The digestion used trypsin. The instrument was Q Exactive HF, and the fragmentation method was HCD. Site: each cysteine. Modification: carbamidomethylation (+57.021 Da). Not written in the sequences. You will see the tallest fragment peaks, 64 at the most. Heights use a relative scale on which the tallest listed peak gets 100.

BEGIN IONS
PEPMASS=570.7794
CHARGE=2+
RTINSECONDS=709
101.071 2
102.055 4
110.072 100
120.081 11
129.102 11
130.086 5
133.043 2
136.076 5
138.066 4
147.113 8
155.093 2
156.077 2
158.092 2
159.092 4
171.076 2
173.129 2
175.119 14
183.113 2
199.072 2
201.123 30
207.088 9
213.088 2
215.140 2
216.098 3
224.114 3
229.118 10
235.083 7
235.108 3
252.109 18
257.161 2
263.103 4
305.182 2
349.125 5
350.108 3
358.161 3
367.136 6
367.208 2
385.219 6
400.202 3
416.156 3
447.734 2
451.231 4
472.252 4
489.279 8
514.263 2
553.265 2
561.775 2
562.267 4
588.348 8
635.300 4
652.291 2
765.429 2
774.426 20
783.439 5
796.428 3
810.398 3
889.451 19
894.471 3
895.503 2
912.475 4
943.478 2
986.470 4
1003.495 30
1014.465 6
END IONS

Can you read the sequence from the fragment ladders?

The neutral mass calculated from the precursor m/z 570.7794 and charge 2+ is 1139.544 Da.

Stepping through the y ions from the C-terminus, beginning from water plus a proton (19.018):
y1 175.119: +156.101 = R
y? 489.279: +314.160 = a gap consistent with K + W
y? 588.348: +99.069 = V
y? 774.426: +186.078 = W
y? 889.451: +115.025 = D
y? 1003.495: +114.044 = N
The gap from the last y ion to the whole peptide (MH+) is 137.06, which corresponds to H

b ions in order from the N-terminus, measured from a proton (1.007):
b2 252.109: +251.102 = a gap consistent with H + N
b3 367.136: +115.027 = D

Sequence with mass gaps: HNDWV[gap 314.160]R.

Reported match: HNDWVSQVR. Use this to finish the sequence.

314.160 Da is SQV, whose residues add up to 314.159.
The whole peptide comes to 1139.547 Da, against 1139.544 measured.

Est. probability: 99%
What each peak is:
mz,ion
175.119,y1
489.279,y4
588.348,y5
774.426,y6
889.451,y7
1003.495,y8
252.109,b2
367.136,b3
158.092,y1-NH3
257.161,y2-NH3
385.219,y3-NH3
472.252,y4-NH3
986.470,y8-NH3
235.083,b2-NH3
349.125,b3-H2O
350.108,b3-NH3
224.114,a2
561.775,precursor-H2O(2+)
562.267,precursor-NH3(2+)
216.098,internal SQ
416.156,internal NDW
101.071,imm(Q)
110.072,imm(H)
159.092,imm(W)